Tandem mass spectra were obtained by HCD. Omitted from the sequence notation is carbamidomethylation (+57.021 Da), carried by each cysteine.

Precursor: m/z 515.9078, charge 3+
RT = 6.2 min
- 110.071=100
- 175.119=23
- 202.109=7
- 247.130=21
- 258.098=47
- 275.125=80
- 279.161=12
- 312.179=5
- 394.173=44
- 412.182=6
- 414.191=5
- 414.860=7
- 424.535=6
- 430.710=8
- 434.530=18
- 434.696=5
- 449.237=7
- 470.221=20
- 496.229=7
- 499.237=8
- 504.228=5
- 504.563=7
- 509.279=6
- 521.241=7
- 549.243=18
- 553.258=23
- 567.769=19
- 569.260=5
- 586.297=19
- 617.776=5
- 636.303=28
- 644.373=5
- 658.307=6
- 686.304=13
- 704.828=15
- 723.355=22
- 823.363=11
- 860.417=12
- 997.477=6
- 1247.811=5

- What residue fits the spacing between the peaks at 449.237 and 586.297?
  A difference of 137.060 is observed; it matches histidine (H), residue mass 137.059.

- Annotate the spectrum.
  175.119 [y1 +R]; 312.179 [y2 +H]; 449.237 [y3 +H]; 586.297 [y4 +H]; 723.355 [y5 +H]; 860.417 [y6 +H]; 430.710 [y6 2+]; 997.477 [y7 +H]; 499.237 [y7 2+]; 567.769 [y8 2+ +H]; 636.303 [y9 2+ +H]; 424.535 [y9 3+]; 704.828 [y10 2+ +H]; 470.221 [y10 3+]; 275.125 [b2 +HH]; 412.182 [b3 +H]; 549.243 [b4 +H]; 686.304 [b5 +H]; 823.363 [b6 +H]; 617.776 [b9 2+ +HHH]; 394.173 [b3-H2O]; 247.130 [a2]; 658.307 [a5]; 110.071 [imm H]

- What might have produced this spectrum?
  HHHHHHHHHHR
Probability correct: 99%